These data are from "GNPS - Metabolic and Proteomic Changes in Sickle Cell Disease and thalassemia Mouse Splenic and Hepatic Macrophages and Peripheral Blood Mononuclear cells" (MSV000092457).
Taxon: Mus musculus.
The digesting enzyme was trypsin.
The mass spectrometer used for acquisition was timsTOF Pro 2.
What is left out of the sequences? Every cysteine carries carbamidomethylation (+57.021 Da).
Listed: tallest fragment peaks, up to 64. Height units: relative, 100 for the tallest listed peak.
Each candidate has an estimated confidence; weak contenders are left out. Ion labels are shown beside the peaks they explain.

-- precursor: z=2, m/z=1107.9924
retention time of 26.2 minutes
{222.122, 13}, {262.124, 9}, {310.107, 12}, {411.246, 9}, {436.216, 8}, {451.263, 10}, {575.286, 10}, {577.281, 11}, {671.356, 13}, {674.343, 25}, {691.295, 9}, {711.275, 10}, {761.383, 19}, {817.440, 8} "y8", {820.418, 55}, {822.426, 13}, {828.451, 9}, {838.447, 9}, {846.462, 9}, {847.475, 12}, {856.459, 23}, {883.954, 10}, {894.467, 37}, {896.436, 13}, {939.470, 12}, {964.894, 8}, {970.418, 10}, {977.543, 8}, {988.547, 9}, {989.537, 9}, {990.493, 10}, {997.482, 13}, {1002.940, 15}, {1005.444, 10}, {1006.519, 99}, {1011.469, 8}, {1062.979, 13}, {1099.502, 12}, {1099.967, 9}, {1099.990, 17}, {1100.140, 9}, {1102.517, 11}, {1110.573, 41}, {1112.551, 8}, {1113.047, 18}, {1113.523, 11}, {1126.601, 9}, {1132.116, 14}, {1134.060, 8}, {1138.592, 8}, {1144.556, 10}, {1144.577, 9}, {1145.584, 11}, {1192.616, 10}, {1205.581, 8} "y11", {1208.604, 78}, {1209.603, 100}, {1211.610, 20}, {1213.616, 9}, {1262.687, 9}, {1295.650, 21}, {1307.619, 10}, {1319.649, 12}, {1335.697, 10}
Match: GHDDLGDHYLDCGDLSNALK (60%); else other (40%)
Precursor neutral mass: 2213.970 Da